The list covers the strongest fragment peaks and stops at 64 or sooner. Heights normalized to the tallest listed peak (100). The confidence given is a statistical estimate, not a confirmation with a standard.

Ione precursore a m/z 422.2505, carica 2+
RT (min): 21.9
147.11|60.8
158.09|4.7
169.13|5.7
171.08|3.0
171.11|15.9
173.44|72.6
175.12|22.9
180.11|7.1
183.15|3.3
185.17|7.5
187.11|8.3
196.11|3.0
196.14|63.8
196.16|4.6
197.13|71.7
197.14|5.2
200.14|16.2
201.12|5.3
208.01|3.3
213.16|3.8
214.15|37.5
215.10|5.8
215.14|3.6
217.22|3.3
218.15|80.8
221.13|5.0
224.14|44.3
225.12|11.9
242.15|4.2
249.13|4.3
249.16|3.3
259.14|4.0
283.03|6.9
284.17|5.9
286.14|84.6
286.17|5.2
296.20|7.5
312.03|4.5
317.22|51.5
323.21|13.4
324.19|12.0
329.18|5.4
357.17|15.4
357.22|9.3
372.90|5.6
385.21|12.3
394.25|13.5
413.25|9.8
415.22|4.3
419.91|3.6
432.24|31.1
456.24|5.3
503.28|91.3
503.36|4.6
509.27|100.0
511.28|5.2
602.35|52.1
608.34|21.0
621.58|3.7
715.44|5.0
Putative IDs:
- QLVADVAK - confident, 99%
Mods: none
Elemental formula: C37H66N10O12
Mass error: +0.3 ppm
Explained intensity: 67%
Bond coverage: 6 of 7
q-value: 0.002
Source protein: Elongation factor Ts (tsf, Q185S9)
Position in protein: 260-267
Species: Clostridioides difficile
Observed mass: 842.486 Da
Identified fragments:
b(5)-H2O: 509.27
y(5): 503.28
int VAD: 286.14
y(2): 218.15
y(1): 147.11
y(6): 602.35
y(3): 317.22
b(2)-H2O: 224.14
a(2): 214.15
y(4): 432.24
b(6)-H2O: 608.34
y(2)-H2O: 200.14
int VA: 171.11
b(4)-H2O: 394.25
b(3)-H2O: 323.21
int VADV: 385.21
b(3)-NH3: 324.19
b(2)-NH3: 225.12
parent-H2O^2+: 413.25
int DV-CO: 187.11
int LV-CO: 185.17
int DV: 215.10
y(2)-NH3: 201.12
y(4)-NH3: 415.22
b(2): 242.15
int LV: 213.16

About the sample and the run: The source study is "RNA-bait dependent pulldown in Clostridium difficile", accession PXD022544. This one is from Clostridioides difficile 630. The sample: strain: 630; material: cell lysate; extract: RNA-bait pull-down eluate (streptavidin beads). Digestion: trypsin. MS/MS on Orbitrap Fusion, fragmentation by HCD.